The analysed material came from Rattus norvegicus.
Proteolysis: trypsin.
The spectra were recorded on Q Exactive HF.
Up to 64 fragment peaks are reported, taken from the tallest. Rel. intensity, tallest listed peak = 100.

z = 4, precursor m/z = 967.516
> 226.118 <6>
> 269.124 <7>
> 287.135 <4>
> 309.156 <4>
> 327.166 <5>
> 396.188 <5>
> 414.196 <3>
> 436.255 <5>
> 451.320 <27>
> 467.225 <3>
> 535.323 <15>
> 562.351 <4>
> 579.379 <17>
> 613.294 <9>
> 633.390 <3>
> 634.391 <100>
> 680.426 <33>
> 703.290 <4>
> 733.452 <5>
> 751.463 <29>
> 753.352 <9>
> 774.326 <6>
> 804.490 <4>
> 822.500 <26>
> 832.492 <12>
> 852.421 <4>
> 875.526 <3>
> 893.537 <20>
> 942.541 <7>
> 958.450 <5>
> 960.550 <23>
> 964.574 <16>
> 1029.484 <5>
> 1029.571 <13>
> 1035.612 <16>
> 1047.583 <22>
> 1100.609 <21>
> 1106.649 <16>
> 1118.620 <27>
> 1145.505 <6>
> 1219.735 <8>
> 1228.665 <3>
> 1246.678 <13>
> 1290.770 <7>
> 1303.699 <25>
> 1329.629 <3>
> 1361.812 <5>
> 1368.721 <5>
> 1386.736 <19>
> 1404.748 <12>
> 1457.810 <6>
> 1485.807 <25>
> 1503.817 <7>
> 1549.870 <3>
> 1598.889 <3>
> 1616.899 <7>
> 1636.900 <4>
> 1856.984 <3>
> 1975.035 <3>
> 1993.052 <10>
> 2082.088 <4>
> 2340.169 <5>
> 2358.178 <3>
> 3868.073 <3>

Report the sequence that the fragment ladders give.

The precursor has m/z 967.516 and charge 4+, which gives a neutral mass of 3866.035 Da.

From a start of water plus a proton (19.018), the y ions read from the C-terminal end:
y1 451.320: +432.302 = K(+304.21)
y2 579.379: +128.059 = Q
y3 680.426: +101.047 = T
y4 751.463: +71.037 = A
y5 822.500: +71.037 = A
y6 893.537: +71.037 = A
y7 964.574: +71.037 = A
y8 1035.612: +71.038 = A
y9 1106.649: +71.037 = A
y10 1219.735: +113.086 = L/I
y11 1290.770: +71.035 = A
y12 1361.812: +71.042 = A
y14 1549.870: +188.058 = a gap that fits G + M (order open)
y15 1636.900: +87.030 = S
y ion 1993.052: +356.152 = residues not identified by this step
Last y ion to MH+: 1873.99 = residues not identified by this step

The b ions, taken from the N-terminus, build up from a proton (1.007):
b1 436.255: +435.248 = M with the terminal +304.21
b2 535.323: +99.068 = V
b3 634.391: +99.068 = V
b5 832.492: +198.101 = a gap that fits P + T (order open)
b6 960.550: +128.058 = Q
b7 1047.583: +87.033 = S
b8 1118.620: +71.037 = A
b9 1246.678: +128.058 = Q
b10 1303.699: +57.021 = G
b11 1404.748: +101.049 = T
b12 1503.817: +99.069 = V
b13 1616.899: +113.082 = L/I

Across the two ladders, b 1616.899 to the complement of y 1993.052: 258.10 = a mass that would fit E + E

Sequence with mass gaps: [+304.2071]-MVV<gap 198.101>QSAQGTVL<gap 258.10><gap 356.152>S<gap 188.058>AALAAAAAATQK[+304.2071]. L stands for leucine or isoleucine, which have the same mass.

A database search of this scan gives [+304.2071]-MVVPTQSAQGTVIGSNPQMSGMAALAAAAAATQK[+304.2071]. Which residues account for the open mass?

PT accounts for the 198.101 gap (calc. 198.100).
GSN accounts for the 258.10 gap (calc. 258.096).
PQM accounts for the 356.152 gap (calc. 356.152).
GM accounts for the 188.058 gap (calc. 188.062).
Calculated mass 3866.035 Da; observed 3866.035 Da.

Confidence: 99%
Peak assignments: PQ internal 226.118 | QSA-H2O internal 269.124 | QSA internal 287.135 | PTQ-H2O internal 309.156 | PTQ internal 327.166 | PTQS internal 414.196 | b(1) 436.255 | y(1) 451.320 | b(2) 535.323 | y(2)-NH3 562.351 | y(2) 579.379 | PTQSAQ internal 613.294 | b(3) 634.391 | y(3) 680.426 | y(4)-H2O 733.452 | y(4) 751.463 | y(5)-H2O 804.490 | y(5) 822.500 | b(5) 832.492 | y(6)-H2O 875.526 | y(6) 893.537 | b(6)-H2O 942.541 | b(6) 960.550 | y(7) 964.574 | b(7)-H2O 1029.571 | y(8) 1035.612 | b(7) 1047.583 | b(8)-H2O 1100.609 | y(9) 1106.649 | b(8) 1118.620 | y(10) 1219.735 | b(9)-H2O 1228.665 | b(9) 1246.678 | y(11) 1290.770 | b(10) 1303.699 | y(12) 1361.812 | b(11)-H2O 1386.736 | b(11) 1404.748 | b(12)-H2O 1485.807 | b(12) 1503.817 | y(14) 1549.870 | b(13)-H2O 1598.889 | b(13) 1616.899 | y(15) 1636.900 | b(16)-H2O 1856.984 | y(18)-H2O 1975.035 | y(18) 1993.052 | b(18)-H2O 2082.088 | b(21)-NH3 2358.178